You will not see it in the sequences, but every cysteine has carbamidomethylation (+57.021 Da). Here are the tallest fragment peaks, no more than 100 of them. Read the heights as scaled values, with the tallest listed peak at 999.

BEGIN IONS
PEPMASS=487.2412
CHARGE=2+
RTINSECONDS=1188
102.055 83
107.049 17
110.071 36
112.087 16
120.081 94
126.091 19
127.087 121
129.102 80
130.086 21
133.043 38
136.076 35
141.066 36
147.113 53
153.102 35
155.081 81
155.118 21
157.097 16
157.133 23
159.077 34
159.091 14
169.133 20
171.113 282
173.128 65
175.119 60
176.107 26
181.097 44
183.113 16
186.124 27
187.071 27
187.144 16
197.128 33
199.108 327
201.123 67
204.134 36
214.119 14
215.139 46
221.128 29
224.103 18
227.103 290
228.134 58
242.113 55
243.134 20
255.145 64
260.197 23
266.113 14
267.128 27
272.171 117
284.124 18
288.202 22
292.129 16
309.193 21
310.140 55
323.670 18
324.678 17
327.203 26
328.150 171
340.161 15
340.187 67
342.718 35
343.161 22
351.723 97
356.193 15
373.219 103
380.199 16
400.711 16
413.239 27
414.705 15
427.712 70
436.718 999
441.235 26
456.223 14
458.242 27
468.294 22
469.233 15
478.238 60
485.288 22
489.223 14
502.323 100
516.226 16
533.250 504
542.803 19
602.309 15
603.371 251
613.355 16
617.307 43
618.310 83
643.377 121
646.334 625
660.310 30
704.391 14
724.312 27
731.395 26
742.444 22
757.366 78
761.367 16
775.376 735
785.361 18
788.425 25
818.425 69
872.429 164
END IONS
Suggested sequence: TPEICTPR (very strong)
PTMs: only the fixed ones
Molecular formula: C40H68N12O14S
Precursor mass error: -2.1 ppm
Backbone bonds with an ion: 7 of 7
Neutral mass: 972.468 Da
Order not fixed by the main ion series: none
Ion assignments:
y7 2+ 436.718
y6 775.376
y5 646.334
y4 533.250
b2 199.108
int(PE) 227.103
a2 171.113
b3 328.150
y7 872.429
y2 272.171
y3 373.219
imm(E) 102.055
y6-H2O 757.366
y7-H2O 2+ 427.712
int(PEI) 340.187
y2-NH3 255.145
precursor-H2O 2+ 478.238
y1 175.119
b3-H2O 310.140
int(EI-CO) 215.139
b2-H2O 181.097
imm(C(cam)) 133.043
a4 413.239
y4 2+ 267.128
b4 441.235
int(EI) 243.134
y5 2+ 323.670
y4-NH3 516.226
imm(R-NH3) 112.087
y3-NH3 356.193

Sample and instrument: Proteolytic enzyme: trypsin. Note that the data were acquired on Orbitrap Exploris 480 with HCD fragmentation.